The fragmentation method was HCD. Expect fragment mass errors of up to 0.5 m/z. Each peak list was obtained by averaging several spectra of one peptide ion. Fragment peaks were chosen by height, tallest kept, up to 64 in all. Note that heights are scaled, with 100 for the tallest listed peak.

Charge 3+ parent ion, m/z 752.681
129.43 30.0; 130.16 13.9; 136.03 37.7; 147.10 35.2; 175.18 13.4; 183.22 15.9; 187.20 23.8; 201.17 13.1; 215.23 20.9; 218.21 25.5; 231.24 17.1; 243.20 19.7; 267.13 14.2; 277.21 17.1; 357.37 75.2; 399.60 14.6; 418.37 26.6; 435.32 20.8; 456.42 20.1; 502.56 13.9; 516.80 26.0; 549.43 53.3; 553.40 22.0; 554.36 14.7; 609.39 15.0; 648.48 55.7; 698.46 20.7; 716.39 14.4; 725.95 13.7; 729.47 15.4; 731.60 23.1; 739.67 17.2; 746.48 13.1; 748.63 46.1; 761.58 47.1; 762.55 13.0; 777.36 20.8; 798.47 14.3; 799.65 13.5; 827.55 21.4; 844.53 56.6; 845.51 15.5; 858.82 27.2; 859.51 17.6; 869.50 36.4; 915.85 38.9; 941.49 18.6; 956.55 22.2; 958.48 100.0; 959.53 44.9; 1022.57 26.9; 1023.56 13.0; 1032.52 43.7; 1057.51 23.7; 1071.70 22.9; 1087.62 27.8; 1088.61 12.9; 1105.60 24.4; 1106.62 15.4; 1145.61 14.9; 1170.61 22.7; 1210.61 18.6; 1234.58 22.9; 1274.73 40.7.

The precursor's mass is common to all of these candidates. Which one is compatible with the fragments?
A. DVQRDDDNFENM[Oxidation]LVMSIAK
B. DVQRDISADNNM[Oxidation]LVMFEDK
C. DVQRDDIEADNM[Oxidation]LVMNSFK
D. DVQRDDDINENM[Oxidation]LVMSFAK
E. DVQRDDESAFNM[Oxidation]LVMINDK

A - DVQRDDDNFENM[Oxidation]LVMSIAK. Tally of matched b and y ions: 15 for A, 3 for B, 3 for C, 8 for D and 4 for E.

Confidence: 99%
Peak identities: 130.16 -> y1-NH3, 147.10 -> y1, 187.20 -> a2, 201.17 -> y2-NH3, 215.23 -> b2, 218.21 -> y2, 418.37 -> y4, 549.43 -> y5, 553.40 -> b9++, 648.48 -> y6, 729.47 -> b6, 748.63 -> b12++, 761.58 -> y7, 762.55 -> y7 isotope, 844.53 -> b7, 845.51 -> b7 isotope, 941.49 -> b8-NH3, 958.48 -> b8, 959.53 -> b8 isotope, 1022.57 -> y9, 1023.56 -> y9 isotope, 1105.60 -> b9, 1106.62 -> b9 isotope, 1234.58 -> b10